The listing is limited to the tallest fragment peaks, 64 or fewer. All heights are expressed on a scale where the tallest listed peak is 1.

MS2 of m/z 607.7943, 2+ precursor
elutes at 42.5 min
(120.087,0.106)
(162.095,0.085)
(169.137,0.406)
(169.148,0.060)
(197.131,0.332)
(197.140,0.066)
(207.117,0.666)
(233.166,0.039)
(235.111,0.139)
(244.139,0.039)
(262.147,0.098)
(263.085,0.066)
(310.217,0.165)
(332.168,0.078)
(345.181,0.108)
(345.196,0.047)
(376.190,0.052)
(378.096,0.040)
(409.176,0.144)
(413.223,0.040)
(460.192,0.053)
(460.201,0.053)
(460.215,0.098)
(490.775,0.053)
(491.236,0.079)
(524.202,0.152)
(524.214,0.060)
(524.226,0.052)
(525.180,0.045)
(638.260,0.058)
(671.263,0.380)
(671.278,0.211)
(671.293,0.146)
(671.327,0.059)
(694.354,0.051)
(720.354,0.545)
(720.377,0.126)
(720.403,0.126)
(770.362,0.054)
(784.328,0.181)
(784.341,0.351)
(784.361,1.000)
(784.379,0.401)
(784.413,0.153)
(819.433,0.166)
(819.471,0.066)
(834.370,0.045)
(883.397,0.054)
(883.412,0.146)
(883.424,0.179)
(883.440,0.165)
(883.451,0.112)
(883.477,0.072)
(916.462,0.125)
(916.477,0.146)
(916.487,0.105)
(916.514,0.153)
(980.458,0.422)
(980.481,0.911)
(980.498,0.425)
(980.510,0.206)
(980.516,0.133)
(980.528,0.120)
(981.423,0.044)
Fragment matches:
y2 +DK: 262.147
y3 +M[+15.9949]: 409.176
y4 +D: 524.202
y5 +F: 671.263
y6 +L: 784.361
y7 +V: 883.424
y8 +P: 980.481
b2 +SF: 235.111
b3 +P: 332.168
y2-H2O: 244.139
y3-CH4SO: 345.181
y4-CH4SO: 460.201
y6-CH4SO: 720.354
y7-CH4SO: 819.433
y8-CH4SO: 916.487
b4-H2O: 413.223
a2: 207.117
int PVL: 310.217
int LFD: 376.190
int DM[+15.9949]D: 378.096
Candidate: SFPVLFDM[+15.9949]DK
Posterior probability: 99%
Could also be: none found
Molecular formula: C56H83N11O17S
Monoisotopic mass: 1213.5689 Da
Precursor error: +4.2 ppm
Explained intensity: 46%
Neutral mass: 1213.574 Da
Residues whose order the peaks leave open: S1-F2, D9-K10

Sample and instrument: The study's record names Arabidopsis thaliana and Zea mays. The study compares the proteomes of ER and Golgi membranes isolated by flotation centrifugation from etiolated maize coleoptiles and young Arabidopsis leaves, focusing on cell wall synthesis enzymes. Maize Golgi membranes were further separated by free-flow electrophoresis into fractions to examine how the proteins are distributed across them. Sucrose-gradient flotation centrifugation of membranes, optional free-flow electrophoresis fractionation, acetone precipitation, overnight trypsin digestion; nanoLC on C18 ChromXP trap and analytical columns (120 min) coupled to a TripleTOF 5600 plus. Digestion protease: trypsin. The instrument in this experiment was TripleTOF 5600.